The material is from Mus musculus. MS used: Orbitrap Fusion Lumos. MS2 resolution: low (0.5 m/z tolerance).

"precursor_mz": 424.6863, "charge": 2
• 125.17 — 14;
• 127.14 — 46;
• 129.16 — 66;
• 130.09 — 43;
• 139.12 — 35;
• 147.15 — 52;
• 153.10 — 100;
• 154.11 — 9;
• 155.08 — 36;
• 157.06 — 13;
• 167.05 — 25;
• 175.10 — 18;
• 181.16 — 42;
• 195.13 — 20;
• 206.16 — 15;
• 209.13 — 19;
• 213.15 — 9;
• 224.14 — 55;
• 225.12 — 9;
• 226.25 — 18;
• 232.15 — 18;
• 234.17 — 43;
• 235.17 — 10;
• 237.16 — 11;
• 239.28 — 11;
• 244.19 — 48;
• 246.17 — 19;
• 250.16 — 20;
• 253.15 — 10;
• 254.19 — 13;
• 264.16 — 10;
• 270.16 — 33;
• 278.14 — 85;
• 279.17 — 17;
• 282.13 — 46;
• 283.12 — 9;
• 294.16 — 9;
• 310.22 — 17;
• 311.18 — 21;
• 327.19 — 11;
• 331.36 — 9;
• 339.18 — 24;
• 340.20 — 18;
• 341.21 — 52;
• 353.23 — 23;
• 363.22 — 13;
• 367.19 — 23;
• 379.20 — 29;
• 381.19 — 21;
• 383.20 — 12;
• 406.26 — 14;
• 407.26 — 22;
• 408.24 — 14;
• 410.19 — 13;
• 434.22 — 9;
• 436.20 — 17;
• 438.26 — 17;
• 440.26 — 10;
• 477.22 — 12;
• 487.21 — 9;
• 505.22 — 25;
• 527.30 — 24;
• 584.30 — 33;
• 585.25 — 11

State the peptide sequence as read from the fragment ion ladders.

The precursor m/z of 424.6863 at charge 2+ translates to a neutral mass of 847.358 Da.

y series | from C-terminus | start H2O + H+ (19.018):
y1 147.15: +128.13 = K/Q
y2 246.17: +99.02 = V
y3 383.20: +137.03 = H
y4 440.26: +57.06 = G
y5 527.30: +87.04 = S
y6 584.30: +57.00 = G
Interval from the last y ion to the full peptide (MH+): 264.07 = a gap, perhaps T + Y

That gives [264.07]GSGHV(K/Q); these steps do not settle the rest.

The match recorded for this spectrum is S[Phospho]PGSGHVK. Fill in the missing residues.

S[Phospho]P weighs 264.051, for the gap of 264.07.
Its calculated mass is 847.359 Da, and the precursor gives 847.358.

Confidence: confident
Ion assignments: 129.16: y1-H2O, 224.14: b3-H3PO4, 147.15: y1, 341.21: y7^2, 584.30: y6, 505.22: b6-H3PO4, 167.05: b2-H3PO4, 527.30: y5, 311.18: b4-H3PO4, 246.17: y2, 383.20: y3, 237.16: a2, 440.26: y4, 294.16: a3